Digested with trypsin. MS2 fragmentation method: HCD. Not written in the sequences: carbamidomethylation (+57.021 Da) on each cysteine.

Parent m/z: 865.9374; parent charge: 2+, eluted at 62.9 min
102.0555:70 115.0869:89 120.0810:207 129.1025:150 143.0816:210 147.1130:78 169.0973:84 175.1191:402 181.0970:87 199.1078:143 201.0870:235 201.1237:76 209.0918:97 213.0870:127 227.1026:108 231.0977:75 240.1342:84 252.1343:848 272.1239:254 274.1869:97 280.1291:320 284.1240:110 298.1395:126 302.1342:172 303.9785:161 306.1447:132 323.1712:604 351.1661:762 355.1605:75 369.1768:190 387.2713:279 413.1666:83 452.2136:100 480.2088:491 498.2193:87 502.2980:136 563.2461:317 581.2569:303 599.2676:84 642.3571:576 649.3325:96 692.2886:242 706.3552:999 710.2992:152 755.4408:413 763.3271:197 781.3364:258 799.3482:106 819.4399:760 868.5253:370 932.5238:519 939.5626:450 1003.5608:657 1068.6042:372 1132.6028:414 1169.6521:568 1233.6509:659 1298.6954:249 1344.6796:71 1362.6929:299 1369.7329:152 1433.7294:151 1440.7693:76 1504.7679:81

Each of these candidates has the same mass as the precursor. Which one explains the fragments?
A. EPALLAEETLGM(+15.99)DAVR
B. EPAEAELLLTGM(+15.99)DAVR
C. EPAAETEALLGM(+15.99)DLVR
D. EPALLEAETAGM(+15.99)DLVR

C. Matching b and y ions: 6 for A, 8 for B, 20 for C and 10 for D.

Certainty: 99%
Explained peaks: a1 at 102.0555; AA-28 internal at 115.0869; AA internal at 143.0816; PA internal at 169.0973; y1 at 175.1191; a2 at 199.1078; AE internal at 201.0870; b2-18 at 209.0918; ET-18 internal at 213.0870; b2 at 227.1026; ET internal at 231.0977; PAA internal at 240.1342; AAE internal at 272.1239; y2 at 274.1869; b3-18 at 280.1291; AET-18 internal at 284.1240; b3 at 298.1395; AET internal at 302.1342; b4-18 at 351.1661; b4 at 369.1768; y3 at 387.2713; b5-18 at 480.2088; b5 at 498.2193; y4 at 502.2980; b6-18 at 581.2569; b6 at 599.2676; y6-64 at 642.3571; y5 at 649.3325; y6 at 706.3552; b7-18 at 710.2992; y7-64 at 755.4408; b8-18 at 781.3364; b8 at 799.3482; y7 at 819.4399; y8-64 at 868.5253; y8 at 932.5238; y9-64 at 939.5626; y9 at 1003.5608; y10-64 at 1068.6042; y10 at 1132.6028; y11-64 at 1169.6521; y11 at 1233.6509; y12-64 at 1298.6954; y12-18 at 1344.6796; y12 at 1362.6929; y13-64 at 1369.7329; y13 at 1433.7294; y14-64 at 1440.7693; y14 at 1504.7679